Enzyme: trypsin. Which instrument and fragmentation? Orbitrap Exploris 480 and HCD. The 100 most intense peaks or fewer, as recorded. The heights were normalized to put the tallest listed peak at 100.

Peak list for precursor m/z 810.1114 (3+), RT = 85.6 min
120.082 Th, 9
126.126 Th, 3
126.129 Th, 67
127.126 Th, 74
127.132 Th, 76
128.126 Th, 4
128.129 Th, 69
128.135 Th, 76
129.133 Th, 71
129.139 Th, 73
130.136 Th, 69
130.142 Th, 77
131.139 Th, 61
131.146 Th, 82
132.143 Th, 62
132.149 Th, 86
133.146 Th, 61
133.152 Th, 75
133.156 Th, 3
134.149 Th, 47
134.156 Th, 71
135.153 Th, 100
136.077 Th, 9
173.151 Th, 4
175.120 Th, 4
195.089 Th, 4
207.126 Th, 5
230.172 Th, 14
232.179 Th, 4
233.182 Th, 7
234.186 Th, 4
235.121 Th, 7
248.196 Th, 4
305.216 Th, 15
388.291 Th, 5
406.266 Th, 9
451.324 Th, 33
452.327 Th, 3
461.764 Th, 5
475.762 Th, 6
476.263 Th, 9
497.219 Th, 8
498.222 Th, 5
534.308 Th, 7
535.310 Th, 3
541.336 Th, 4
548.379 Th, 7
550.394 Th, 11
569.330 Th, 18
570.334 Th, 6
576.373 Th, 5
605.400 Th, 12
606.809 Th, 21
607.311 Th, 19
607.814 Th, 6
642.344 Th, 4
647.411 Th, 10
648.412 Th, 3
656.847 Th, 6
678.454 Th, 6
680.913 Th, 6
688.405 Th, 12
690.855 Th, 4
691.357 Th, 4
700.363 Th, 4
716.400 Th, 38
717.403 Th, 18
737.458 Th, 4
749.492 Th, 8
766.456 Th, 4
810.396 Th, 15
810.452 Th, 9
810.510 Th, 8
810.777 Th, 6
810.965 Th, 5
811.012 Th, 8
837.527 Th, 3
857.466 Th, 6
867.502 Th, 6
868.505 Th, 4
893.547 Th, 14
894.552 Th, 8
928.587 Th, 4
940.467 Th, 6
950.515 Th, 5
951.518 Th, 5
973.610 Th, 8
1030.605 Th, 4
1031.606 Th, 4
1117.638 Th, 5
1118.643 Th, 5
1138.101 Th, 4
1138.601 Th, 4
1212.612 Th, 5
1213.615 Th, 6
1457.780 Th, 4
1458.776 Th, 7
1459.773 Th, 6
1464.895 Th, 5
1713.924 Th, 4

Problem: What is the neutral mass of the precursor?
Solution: 2427.312 Da [(m/z − 1.00728) × 3].

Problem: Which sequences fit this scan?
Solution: [TMTpro]-TYFPHFDVSHGSAQVK[TMTpro], probability 99%

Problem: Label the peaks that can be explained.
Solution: [(120.082, "Imm-F"), (126.126, "reporter"), (126.129, "reporter"), (127.126, "reporter"), (127.132, "reporter"), (128.126, "reporter"), (128.129, "reporter"), (128.135, "reporter"), (129.133, "reporter"), (129.139, "reporter"), (130.136, "reporter"), (130.142, "reporter"), (131.139, "reporter"), (131.146, "reporter"), (132.143, "reporter"), (132.149, "reporter"), (133.146, "reporter"), (133.152, "reporter"), (133.156, "reporter"), (134.149, "reporter"), (134.156, "reporter"), (135.153, "reporter"), (136.077, "Imm-Y"), (195.089, "int(HG)"), (207.126, "int(PH-28)"), (235.121, "int(PH)"), (305.216, "whole tag"), (406.266, "b1"), (451.324, "y1"), (452.327, "y1 13C"), (475.762, "b5^2+"), (497.219, "int(PHFD)"), (498.222, "int(PHFD) 13C"), (541.336, "a2"), (550.394, "y2"), (569.330, "b2"), (570.334, "b2 13C"), (606.809, "b7^2+"), (607.311, "b7^2+ 13C"), (607.814, "b7^2+ 13C2"), (678.454, "y3"), (688.405, "a3"), (690.855, "b9-18^2+"), (691.357, "b9-18^2+ 13C"), (716.400, "b3"), (717.403, "b3 13C"), (749.492, "y4"), (893.547, "y6"), (894.552, "y6 13C"), (950.515, "b5"), (951.518, "b5 13C"), (1030.605, "y7"), (1031.606, "y7 13C"), (1117.638, "y8"), (1118.643, "y8 13C"), (1212.612, "b7"), (1213.615, "b7 13C")]
Another precursor seems to contribute: [TMTpro]-ASLAPLASPGK[TMTpro], charge 2, m/z 810.51; its peaks: b3 576.373, y3 605.400, b4 647.411, b7 928.587, y7 973.610